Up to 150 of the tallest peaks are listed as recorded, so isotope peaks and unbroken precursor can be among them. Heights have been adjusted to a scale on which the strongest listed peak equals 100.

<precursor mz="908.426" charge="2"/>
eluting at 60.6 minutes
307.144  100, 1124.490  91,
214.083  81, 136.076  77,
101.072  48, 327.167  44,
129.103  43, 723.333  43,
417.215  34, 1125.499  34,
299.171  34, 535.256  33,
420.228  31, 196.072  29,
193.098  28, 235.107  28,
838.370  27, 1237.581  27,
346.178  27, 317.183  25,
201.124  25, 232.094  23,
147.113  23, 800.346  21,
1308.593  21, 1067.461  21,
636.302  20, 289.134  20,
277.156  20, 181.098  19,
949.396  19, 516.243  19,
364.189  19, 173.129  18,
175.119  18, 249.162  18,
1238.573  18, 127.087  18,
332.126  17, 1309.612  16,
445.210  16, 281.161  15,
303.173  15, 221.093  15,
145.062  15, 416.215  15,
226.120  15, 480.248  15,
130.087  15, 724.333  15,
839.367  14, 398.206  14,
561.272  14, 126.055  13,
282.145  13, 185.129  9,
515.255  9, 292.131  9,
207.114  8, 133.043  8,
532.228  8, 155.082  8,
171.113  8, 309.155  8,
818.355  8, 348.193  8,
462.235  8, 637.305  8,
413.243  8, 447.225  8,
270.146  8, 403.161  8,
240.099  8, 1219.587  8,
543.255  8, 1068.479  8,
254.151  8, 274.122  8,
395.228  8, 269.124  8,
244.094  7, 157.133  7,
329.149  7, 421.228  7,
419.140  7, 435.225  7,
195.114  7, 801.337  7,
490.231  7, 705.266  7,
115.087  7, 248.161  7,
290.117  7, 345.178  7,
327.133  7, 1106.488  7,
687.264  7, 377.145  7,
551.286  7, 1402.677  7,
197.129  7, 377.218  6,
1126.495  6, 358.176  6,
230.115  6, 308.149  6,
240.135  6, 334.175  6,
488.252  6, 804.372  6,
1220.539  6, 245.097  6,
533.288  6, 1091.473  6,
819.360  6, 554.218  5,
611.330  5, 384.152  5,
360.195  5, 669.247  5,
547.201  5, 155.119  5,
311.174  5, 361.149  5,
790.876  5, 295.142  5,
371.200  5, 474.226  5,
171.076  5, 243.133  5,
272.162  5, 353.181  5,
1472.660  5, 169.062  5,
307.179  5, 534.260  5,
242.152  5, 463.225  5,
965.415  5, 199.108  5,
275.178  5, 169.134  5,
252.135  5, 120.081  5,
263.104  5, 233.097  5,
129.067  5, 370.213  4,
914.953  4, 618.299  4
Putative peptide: GSSLYALGTQDSTDIC[Carbamidomethyl]K (0.99)
Modifications: carbamidomethylation on C16 | Molecular formula: C75H122N20O30S | Protein match: Sorting nexin-6 (SNX6, Q9UNH7) | Precursor neutral mass: 1814.837 Da | Order taken from the database: G1-S2, Y5-A6, T9-Q10
Fragment annotation:
m/z 307.14: y2+
m/z 1124.49: y10+
m/z 214.08: b3-H2O+
m/z 136.08: imm. Y
m/z 101.07: imm. Q
m/z 327.17: b4-H2O+
m/z 129.10: y1-H2O+
m/z 723.33: y6+
m/z 1125.50: y10+ isotope
m/z 535.26: y4+
m/z 420.23: y3+
m/z 235.11: internal-YA
m/z 838.37: y7+
m/z 1237.58: y11+
m/z 346.18: internal-SLY-H2O
m/z 317.18: a4+
m/z 201.12: internal-SL
m/z 232.09: b3+
m/z 147.11: y1+
m/z 1067.46: y9+
m/z 636.30: y5+
m/z 289.13: y2-H2O+
m/z 277.16: internal-LY
m/z 949.40: y8-NH3+
m/z 364.19: internal-SLY
m/z 173.13: internal-SL-CO
m/z 249.16: internal-LY-CO
m/z 1238.57: y11+ isotope
m/z 145.06: b2+
m/z 130.09: y1-NH3+
m/z 724.33: y6+ isotope
m/z 839.37: y7+ isotope
m/z 561.27: b6-H2O+
m/z 185.13: internal-AL
m/z 207.11: internal-YA-CO
m/z 133.04: imm. C(cam)
m/z 171.11: internal-LG
m/z 348.19: internal-LYA
m/z 637.31: y5+ isotope
m/z 254.15: internal-LGT-H2O
m/z 274.12: internal-IC[Carbamidomethyl]
m/z 244.09: internal-QD
m/z 157.13: internal-AL-CO
m/z 421.23: y3+ isotope
m/z 419.14: internal-DSTD
m/z 435.23: internal-SLYA
m/z 490.23: b5-H2O+
m/z 290.12: y2-NH3+
m/z 345.18: b4+
m/z 1106.49: y10-H2O+
m/z 1126.50: y10+ 2nd isotope
m/z 230.12: internal-TQ
m/z 308.15: y2+ isotope
m/z 1220.54: y11-NH3+
m/z 272.16: internal-LGT
m/z 242.15: internal-ALG
m/z 233.10: b3+ isotope
m/z 618.30: y5-H2O+

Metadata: Species sampled: Homo sapiens. HEPES/NP-40 lysis, reduction, alkylation, in-solution trypsin digestion, C18 desalting, SCX fractionation, Fe-IMAC phosphopeptide enrichment; EASY-nLC C18 nano-LC on a Q Exactive, positive-mode DDA top-10 HCD, 110 min gradient. The sample: material: primary macrophages; treatment: influenza A virus infection (H3N2 Udorn); time: 6 h; extract: phosphopeptide enrichment (iron affinity); method: Q Exactive positive DDA top10 HCD, 110 min gradient. Peptide fragmentation: HCD.